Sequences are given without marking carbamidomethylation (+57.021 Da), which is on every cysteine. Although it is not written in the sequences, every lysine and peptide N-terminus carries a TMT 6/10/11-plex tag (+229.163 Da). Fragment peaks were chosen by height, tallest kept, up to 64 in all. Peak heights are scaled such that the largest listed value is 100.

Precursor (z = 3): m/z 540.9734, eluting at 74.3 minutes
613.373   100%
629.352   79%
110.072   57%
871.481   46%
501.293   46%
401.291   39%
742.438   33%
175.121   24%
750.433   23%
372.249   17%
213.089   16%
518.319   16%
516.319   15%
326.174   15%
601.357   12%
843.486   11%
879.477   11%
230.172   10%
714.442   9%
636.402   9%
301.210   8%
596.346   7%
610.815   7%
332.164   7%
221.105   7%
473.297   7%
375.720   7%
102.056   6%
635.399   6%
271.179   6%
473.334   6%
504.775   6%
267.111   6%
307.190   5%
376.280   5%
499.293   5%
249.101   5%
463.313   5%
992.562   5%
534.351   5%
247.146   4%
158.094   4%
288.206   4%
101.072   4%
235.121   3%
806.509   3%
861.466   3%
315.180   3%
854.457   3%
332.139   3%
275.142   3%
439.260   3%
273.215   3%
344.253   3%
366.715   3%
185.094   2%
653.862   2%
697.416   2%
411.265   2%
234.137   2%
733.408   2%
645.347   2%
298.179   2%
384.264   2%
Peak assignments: 175.121 = y1 | 288.206 = y2 | 401.291 = y3 | 516.319 = y4 | 613.373 = y5 | 307.190 = y5++ | 750.433 = y6 | 375.720 = y6++ | 879.477 = y7 | 992.562 = y8 | 301.210 = b1 | 372.249 = b2 | 501.293 = b3 | 629.352 = b4 | 742.438 = b5 | 871.481 = b6 | 504.775 = b7++ | 610.815 = b9++ | 158.094 = y1-NH3 | 271.179 = y2-NH3 | 384.264 = y3-NH3 | 499.293 = y4-NH3 | 596.346 = y5-NH3 | 733.408 = y6-NH3 | 366.715 = y6-H2O++ | 861.466 = y7-H2O | 854.457 = b6-NH3 | 273.215 = a1 | 344.253 = a2 | 473.297 = a3 | 601.357 = a4 | 714.442 = a5 | 843.486 = a6 | 185.094 = internal-PD-CO | 213.089 = internal-PD | 235.121 = internal-HP | 249.101 = internal-EH-H2O | 267.111 = internal-EH | 326.174 = internal-PDI | 439.260 = internal-PDIL | 101.072 = Q immonium | 102.056 = E immonium | 110.072 = H immonium | 230.172 = whole tag
Likeliest peptide: AAEQLEHPDILR
Match confidence: 0.99
Elemental formula: C68[13C]4H118N19[15N]O22 | Bond coverage: 11 of 11 | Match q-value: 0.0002 | Protein: Uncharacterized protein (Dhaf_0672, B8FVV1) | Location: 311-322 | Species: Desulfitobacterium hafniense | Observed mass: 1619.898 Da | Residues whose order the peaks leave open: none

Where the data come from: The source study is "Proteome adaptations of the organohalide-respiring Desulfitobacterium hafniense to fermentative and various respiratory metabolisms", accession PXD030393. Species of origin: Desulfitobacterium hafniense DCB-2. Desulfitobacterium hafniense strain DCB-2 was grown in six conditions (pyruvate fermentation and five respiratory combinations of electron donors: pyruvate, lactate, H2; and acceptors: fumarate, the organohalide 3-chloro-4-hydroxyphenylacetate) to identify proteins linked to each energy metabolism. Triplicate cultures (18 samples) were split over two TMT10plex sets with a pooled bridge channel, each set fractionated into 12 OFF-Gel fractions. Digested with trypsin. MS instrument: Orbitrap Fusion Lumos | fragmentation: HCD.